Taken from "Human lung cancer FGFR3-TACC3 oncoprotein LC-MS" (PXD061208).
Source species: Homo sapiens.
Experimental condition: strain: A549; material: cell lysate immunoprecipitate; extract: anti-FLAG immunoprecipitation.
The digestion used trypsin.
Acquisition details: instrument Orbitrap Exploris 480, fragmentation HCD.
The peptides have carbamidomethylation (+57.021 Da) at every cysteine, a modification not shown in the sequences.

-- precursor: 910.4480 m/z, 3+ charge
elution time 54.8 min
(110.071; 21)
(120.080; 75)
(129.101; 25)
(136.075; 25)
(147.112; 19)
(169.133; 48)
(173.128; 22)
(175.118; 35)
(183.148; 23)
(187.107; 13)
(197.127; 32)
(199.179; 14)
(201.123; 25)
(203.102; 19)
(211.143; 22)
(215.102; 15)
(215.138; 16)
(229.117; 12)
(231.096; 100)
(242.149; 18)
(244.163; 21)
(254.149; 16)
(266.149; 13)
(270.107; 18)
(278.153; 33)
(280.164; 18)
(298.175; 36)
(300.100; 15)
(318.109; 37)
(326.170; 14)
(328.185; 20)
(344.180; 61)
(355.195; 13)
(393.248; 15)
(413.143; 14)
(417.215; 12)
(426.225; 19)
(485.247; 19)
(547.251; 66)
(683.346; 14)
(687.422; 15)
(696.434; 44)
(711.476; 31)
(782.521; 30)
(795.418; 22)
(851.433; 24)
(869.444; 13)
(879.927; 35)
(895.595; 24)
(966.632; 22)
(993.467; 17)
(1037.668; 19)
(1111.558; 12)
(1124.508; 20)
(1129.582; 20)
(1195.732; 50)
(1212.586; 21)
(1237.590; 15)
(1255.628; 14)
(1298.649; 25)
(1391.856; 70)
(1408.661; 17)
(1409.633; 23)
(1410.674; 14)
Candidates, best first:
* TELLQASLDPSVTHLMGLFEPGDMK: good
Modifications: none; Theoretical neutral mass: 2728.3452 Da; Precursor mass error: -8.4 ppm; Share of listed intensity explained: 33%; Measured neutral mass: 2728.322 Da; Residues whose order the peaks leave open: T1-E2, L4-D9, P10-H14, G17-E20, P21-D23
Fragment matches:
147.112  y1+
278.153  y2+
547.251  y5+
993.467  y9+
1124.508  y10+
1237.590  y11+
879.927  y16++
231.096  b2+
344.180  b3+
129.101  y1-H2O+
326.170  b3-H2O+
203.102  a2+
270.107  internal-PGD
110.071  H immonium
120.080  F immonium